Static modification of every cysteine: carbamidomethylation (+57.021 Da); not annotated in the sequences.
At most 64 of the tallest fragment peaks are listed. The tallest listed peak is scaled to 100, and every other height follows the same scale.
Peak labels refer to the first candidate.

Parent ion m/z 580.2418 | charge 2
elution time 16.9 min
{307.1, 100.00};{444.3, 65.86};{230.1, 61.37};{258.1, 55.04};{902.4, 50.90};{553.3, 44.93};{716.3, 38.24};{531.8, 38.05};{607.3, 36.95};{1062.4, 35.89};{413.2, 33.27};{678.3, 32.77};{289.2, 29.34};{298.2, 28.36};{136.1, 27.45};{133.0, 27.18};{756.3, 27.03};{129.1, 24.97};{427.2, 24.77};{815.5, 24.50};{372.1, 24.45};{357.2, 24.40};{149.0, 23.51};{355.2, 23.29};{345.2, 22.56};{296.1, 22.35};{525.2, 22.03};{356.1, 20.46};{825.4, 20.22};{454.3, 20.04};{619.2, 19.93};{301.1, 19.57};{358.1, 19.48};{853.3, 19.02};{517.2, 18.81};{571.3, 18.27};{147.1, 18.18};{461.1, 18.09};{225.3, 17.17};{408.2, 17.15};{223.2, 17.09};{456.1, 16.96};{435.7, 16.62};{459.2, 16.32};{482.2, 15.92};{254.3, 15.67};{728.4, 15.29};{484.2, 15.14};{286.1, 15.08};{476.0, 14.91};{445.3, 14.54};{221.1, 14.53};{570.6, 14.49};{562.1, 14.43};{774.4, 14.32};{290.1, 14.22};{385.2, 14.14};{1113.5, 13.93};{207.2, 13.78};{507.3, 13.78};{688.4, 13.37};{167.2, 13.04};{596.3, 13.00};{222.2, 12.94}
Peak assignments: 147.1 -> y1 +K | 307.1 -> y2 +C | 444.3 -> y3 +H | 607.3 -> y4 +Y | 678.3 -> y5 +A | 815.5 -> y6 +H | 408.2 -> y6^2+ | 902.4 -> y7 +S | 1062.4 -> y8 +C | 531.8 -> y8^2+ | 258.1 -> b2 +PC | 345.2 -> b3 +S | 482.2 -> b4 +H | 553.3 -> b5 +A | 716.3 -> b6 +Y | 853.3 -> b7 +H | 129.1 -> y1-H2O | 289.2 -> y2-H2O | 230.1 -> a2 | 525.2 -> a5 | 427.2 -> y3-NH3 or b7^2+ | 571.3 -> p-H2O^2+ | 136.1 -> Imm-Y | 445.3 -> y3 13C
Suggested sequence: PCSHAYHCK (confident, 99%)
Formula: C48H70N16O14S2 | Monoisotopic mass: 1158.4699 Da | Precursor error: -0.7 ppm | Explained intensity: 53% | Bond coverage: 8 of 8 | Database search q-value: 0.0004 | From protein: E3 ubiquitin-protein ligase RNF13 (RNF13, O43567) | Protein positions: 257-265 | Protein's organism: Homo sapiens | Neutral mass: 1158.469 Da | Termini: one end was not made by the enzyme | Residues whose order the peaks leave open: none

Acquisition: Derived from Homo sapiens. Conditions of this sample: run type: fraction series; strain: HCCLM3; material: cultured cells; health: hepatocellular carcinoma; medium: DMEM with 10% fetal bovine serum; extract: whole-cell lysate tryptic peptides, high-pH reversed-phase fractionated; fraction: 5. For digestion, trypsin was used. For these measurements the instrument was Q Exactive HF and fragmentation was done by HCD. Fragment m/z values are accurate only to about 0.5.